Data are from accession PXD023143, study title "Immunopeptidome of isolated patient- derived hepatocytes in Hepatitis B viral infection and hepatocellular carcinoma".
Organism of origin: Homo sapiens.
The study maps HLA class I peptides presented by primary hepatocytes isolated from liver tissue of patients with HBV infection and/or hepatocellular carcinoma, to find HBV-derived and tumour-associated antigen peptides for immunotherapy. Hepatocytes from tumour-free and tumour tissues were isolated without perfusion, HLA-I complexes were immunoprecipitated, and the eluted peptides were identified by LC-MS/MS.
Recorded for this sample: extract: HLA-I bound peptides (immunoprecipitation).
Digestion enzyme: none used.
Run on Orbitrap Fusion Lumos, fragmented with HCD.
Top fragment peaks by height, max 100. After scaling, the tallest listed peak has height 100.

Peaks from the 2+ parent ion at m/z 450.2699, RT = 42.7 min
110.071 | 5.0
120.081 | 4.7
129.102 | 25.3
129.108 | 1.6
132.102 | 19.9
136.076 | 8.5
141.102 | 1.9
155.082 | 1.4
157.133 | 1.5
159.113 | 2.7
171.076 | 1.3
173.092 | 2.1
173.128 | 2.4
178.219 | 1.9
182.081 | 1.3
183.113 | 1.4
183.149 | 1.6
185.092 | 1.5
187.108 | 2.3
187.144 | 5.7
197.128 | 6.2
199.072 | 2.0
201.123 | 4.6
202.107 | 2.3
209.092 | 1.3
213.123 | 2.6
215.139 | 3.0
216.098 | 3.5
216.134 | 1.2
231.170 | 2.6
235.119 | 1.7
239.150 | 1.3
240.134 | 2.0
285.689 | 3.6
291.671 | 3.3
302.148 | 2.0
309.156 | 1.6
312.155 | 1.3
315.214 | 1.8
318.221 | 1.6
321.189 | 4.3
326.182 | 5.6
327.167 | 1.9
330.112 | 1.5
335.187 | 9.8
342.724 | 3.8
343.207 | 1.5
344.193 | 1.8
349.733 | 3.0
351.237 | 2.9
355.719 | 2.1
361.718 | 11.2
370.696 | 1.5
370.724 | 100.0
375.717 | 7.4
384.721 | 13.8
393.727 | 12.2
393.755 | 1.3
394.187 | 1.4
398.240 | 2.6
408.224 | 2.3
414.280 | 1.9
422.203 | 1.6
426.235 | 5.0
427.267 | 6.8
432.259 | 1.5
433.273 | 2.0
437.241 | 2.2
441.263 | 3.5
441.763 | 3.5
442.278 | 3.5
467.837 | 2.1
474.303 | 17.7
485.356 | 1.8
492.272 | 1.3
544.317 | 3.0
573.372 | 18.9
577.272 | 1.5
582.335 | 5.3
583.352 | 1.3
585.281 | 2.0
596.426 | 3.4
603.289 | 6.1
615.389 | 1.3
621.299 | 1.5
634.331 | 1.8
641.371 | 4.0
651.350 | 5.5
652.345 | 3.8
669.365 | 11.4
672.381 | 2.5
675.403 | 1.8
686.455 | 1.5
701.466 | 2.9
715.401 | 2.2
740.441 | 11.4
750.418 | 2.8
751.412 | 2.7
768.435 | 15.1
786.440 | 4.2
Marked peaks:
mz,ion
132.102,y1 +L
231.170,y2 +V
474.303,y4 +RS
573.372,y5 +V
701.466,y6 +K
351.237,y6++
199.072,b2 +(-17.03)-QS
327.167,b3 +K
426.235,b4 +V
582.335,b5 +R
291.671,b5++
669.365,b6 +S
335.187,b6++
768.435,b7 +V
384.721,b7++
342.724,y6-NH3++
309.156,b3-H2O
408.224,b4-H2O
652.345,b6-NH3
326.182,b6-H2O++
750.418,b7-H2O
751.412,b7-NH3
375.717,b7-H2O++
171.076,a2
398.240,a4
641.371,a6
740.441,a7
441.263,prec-H2O++
343.207,int(VRS)
442.278,int(VRSV)
441.763,prec-H2O++ isotope
Leading candidate: (-17.03)-QSKVRSVL (secure)
Mass error: +1.8 ppm | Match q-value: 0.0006 | Neutral mass: 898.525 Da | Residues whose order the peaks leave open: Q1-S2